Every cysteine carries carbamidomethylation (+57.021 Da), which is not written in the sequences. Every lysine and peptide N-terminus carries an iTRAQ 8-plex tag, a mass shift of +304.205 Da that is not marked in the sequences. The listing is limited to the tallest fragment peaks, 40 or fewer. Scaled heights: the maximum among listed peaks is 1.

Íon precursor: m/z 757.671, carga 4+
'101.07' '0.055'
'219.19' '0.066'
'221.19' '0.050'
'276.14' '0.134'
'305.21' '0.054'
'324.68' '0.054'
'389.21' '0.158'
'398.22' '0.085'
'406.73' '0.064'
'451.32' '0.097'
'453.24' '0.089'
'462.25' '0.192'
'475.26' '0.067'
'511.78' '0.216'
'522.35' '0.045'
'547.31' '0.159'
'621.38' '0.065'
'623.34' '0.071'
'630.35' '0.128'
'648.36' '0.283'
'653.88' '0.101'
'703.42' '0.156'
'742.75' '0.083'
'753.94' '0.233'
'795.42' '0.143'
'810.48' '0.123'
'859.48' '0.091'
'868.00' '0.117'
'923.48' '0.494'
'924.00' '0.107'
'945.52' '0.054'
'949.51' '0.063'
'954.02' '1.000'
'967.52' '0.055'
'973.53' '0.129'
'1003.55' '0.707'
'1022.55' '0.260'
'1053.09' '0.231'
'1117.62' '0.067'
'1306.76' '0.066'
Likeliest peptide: NGATFQVVGDDLTVTNIEKIER
Match confidence: 0.99
Chemical formula: C118[13C]14H219N35[15N]2O43
Intensity explained: 70%
Bond coverage: 11 of 21
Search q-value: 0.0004
Observed mass: 3026.655 Da
Order not shown by the fragments: N1-A3, G9-D10, T15-R22
Assigned peaks:
y8	1306.76
y8^2+	653.88
y9^2+	703.42
y10^2+	753.94
y11^2+	810.48
y12^2+	868.00
y14^2+	954.02
y15^2+	1003.55
y16^2+	1053.09
b3	547.31
b4	648.36
b5	795.42
b6	923.48
b7	1022.55
y12-17^2+	859.48
b4-18	630.35
int. FQ	276.14
Q immonium	101.07

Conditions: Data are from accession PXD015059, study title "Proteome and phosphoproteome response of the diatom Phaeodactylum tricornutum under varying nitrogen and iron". The sample comes from Phaeodactylum tricornutum. Sample details: material: cells. The enzyme used for digestion was trypsin. Instrument for these spectra: LTQ Orbitrap Velos.